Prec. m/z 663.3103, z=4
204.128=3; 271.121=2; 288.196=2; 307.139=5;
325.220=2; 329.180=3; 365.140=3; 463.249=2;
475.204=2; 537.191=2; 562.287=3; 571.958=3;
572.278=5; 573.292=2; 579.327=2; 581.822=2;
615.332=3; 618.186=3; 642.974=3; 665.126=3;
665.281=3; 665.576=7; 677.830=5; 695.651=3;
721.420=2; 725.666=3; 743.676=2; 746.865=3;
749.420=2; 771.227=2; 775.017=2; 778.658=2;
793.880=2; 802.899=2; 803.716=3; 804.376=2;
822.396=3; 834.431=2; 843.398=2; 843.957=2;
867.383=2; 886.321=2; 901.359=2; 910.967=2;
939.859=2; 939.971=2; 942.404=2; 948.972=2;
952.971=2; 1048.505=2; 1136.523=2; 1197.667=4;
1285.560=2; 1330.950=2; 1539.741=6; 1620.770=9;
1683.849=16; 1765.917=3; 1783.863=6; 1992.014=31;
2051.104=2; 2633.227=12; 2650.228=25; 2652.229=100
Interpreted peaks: 746.865 = y12^2, 1620.770 = y13 +Q, 843.398 = b16^2, 942.404 = b9-17, 1136.523 = b21-18^2, 2650.228 = prec
Peptide: AEQMASVQNAQRENAGDRADFWR
Match probability: 0.40
Measured neutral mass: 2649.212 Da

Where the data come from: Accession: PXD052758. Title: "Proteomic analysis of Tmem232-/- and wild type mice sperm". The sample derives from Mus musculus. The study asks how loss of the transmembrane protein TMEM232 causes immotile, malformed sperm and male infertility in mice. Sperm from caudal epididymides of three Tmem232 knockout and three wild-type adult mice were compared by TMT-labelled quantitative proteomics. Sample conditions: material: sperm from caudal epididymis; time: 8 weeks old; multiplexed genotypes: Tmem232 knockout and wild type. The sample was digested using trypsin. The spectra were recorded on timsTOF Pro. Fragments with a clear isotope pattern were recalculated as singly charged ions.